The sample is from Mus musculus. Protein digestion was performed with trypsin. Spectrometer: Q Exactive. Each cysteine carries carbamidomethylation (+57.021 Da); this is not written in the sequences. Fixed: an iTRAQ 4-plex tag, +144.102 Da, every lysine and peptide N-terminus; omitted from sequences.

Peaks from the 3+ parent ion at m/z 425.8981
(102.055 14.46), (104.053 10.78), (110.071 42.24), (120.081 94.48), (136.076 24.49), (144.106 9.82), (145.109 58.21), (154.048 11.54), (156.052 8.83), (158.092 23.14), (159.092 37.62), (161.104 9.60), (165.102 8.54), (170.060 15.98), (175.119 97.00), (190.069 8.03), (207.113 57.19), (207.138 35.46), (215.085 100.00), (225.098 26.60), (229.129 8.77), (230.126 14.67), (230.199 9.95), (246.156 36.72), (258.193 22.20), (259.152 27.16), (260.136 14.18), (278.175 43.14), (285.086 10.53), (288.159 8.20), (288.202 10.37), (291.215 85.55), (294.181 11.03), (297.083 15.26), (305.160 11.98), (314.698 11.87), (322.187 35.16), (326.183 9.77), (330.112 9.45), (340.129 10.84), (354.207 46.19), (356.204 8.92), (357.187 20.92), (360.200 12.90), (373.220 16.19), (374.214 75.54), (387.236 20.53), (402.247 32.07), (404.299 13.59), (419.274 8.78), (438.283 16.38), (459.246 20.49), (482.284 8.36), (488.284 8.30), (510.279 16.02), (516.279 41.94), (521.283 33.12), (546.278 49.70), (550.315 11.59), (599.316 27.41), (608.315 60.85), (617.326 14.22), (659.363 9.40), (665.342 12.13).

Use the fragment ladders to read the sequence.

Precursor m/z 425.8981, charge 3+, neutral mass 1274.672 Da.

y series, read from the C-terminus, beginning at water plus a proton (19.018):
y1 175.119: +156.101 = R
y2 322.187: +147.068 = F
y3 459.246: +137.059 = H
y4 546.278: +87.032 = S
y5 659.363: +113.085 = L/I
Delta mass, final y ion to intact peptide (MH+): 616.32 = unidentified residues

b series, read from the N-terminus, starting from a proton (1.007):
b1 258.193: +257.186 = L/I with the terminal +144.10
b2 387.236: +129.043 = E
b3 516.279: +129.043 = E
b4 617.326: +101.047 = T

Spectrum assigned to IEETLSHFR (calc. 1274.674 Da). The mass differences alone cannot distinguish L from I.

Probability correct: 0.99
Annotated peaks:
175.12,y1
322.19,y2
459.25,y3
230.13,y3++
546.28,y4
659.36,y5
258.19,b1
387.24,b2
516.28,b3
617.33,b4
158.09,y1-NH3
305.16,y2-NH3
599.32,b4-H2O
230.20,a1
488.28,a3
102.06,E immonium
110.07,H immonium
120.08,F immonium
145.11,whole tag